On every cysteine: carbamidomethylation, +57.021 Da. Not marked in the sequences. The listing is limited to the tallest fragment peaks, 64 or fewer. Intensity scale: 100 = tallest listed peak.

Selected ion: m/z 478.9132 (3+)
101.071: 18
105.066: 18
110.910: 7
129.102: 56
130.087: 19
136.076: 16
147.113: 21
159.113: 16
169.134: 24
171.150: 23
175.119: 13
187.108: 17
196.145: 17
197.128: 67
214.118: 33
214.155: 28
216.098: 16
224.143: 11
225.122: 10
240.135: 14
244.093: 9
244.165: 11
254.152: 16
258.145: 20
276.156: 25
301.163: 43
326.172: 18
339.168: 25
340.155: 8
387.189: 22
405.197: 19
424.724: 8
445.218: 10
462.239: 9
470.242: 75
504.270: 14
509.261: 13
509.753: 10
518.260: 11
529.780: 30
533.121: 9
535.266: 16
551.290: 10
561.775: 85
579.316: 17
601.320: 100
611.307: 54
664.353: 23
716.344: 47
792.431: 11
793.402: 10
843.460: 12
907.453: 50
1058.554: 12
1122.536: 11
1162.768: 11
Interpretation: GGVVSQDQLM(ox)KEK, 0.99
Modified residues: oxidation on M10; Elemental formula: C59H103N17O22S; Precursor mass error: -0.5 ppm; Matched intensity: 38%; Bonds covered: 8 of 12; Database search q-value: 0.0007; From protein: Cytochrome oxidase assembly protein SHY1 (SHY1, P53266); Residues: 369-381; Taxon: Saccharomyces cerevisiae; Precursor neutral mass: 1433.718 Da
Annotated peaks: y(1) at 147.11, y(2) at 276.16, y(4) at 551.29, y(6) at 792.43, y(7) at 907.45, y(8)++ at 518.26, y(9) at 1122.54, y(9)++ at 561.78, y(10)++ at 611.31, b(3) at 214.12, y(1)-H2O at 129.10, y(1)-NH3 at 130.09, y(2)-H2O at 258.15, y(7)-CH4SO at 843.46, y(7)-H2O++ at 445.22, y(8)-H2O++ at 509.26, y(8)-NH3++ at 509.75, y(9)-CH4SO++ at 529.78, Imm-Q at 101.07
Further peaks fit a co-eluting peptide: QLDPVEEK, charge 2, m/z 479.25; its peaks: y(3) at 405.20, y(4) at 504.27, y(5) at 601.32, y(6) at 716.34

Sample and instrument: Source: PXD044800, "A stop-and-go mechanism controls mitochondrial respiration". The biological source of the sample is Saccharomyces cerevisiae. Experimental condition: material: mitochondria. The proteins had been digested by trypsin. The instrument was Orbitrap Exploris 480.